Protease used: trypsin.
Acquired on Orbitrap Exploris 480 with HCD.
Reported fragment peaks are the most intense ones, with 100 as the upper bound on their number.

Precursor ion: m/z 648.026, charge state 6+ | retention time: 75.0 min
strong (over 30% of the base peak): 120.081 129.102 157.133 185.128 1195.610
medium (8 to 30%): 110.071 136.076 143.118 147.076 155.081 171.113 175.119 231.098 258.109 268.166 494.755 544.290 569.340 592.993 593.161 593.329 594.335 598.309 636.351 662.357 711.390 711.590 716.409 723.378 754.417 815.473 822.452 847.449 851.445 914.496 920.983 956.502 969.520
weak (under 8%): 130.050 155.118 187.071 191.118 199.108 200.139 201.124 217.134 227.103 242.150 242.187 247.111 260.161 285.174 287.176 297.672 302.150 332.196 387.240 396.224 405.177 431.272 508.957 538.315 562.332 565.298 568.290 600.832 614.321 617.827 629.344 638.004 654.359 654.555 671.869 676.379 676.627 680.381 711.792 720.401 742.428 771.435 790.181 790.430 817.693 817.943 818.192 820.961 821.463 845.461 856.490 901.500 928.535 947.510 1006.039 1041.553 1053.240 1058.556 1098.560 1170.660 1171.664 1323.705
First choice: AIFPGIQGGPLMHVIAAKAVAFGEALKPEFVEYQKR (fairly confident, 90%)
PTMs: none | Monoisotopic mass: 3882.1019 Da | Share of listed intensity explained: 59% | Stretches of unproven order: A1-I2, P4-K18, G23-E24, A25-L26, Q34-K35
Identified fragments:
m/z 175.119: y(1)
m/z 431.272: y(3)
m/z 594.335: y(4)
m/z 297.672: y(4)(2+)
m/z 723.378: y(5)
m/z 822.452: y(6)
m/z 969.520: y(7)
m/z 1098.560: y(8)
m/z 1195.610: y(9)
m/z 598.309: y(9)(2+)
m/z 1323.705: y(10)
m/z 662.357: y(10)(2+)
m/z 754.417: y(12)(2+)
m/z 847.449: y(14)(2+)
m/z 565.298: y(14)(3+)
m/z 920.983: y(15)(2+)
m/z 614.321: y(15)(3+)
m/z 956.502: y(16)(2+)
m/z 638.004: y(16)(3+)
m/z 1006.039: y(17)(2+)
m/z 1041.553: y(18)(2+)
m/z 185.128: b(2)
m/z 332.196: b(3)
m/z 157.133: a(2)
m/z 143.118: int(GI-CO)
m/z 155.081: int(PG)
m/z 171.113: int(GI)
m/z 187.071: int(GE)
m/z 199.108: int(PE-CO)
m/z 200.139: int(AK)
m/z 227.103: int(PE)
m/z 242.150: int(IQ)
m/z 242.187: int(LK)
m/z 258.109: int(GEA)
m/z 268.166: int(PGI)
m/z 302.150: int(FPG)
m/z 396.224: int(PGIQ)
m/z 405.177: int(AFGE)
m/z 110.071: H immonium
m/z 120.081: F immonium
m/z 136.076: Y immonium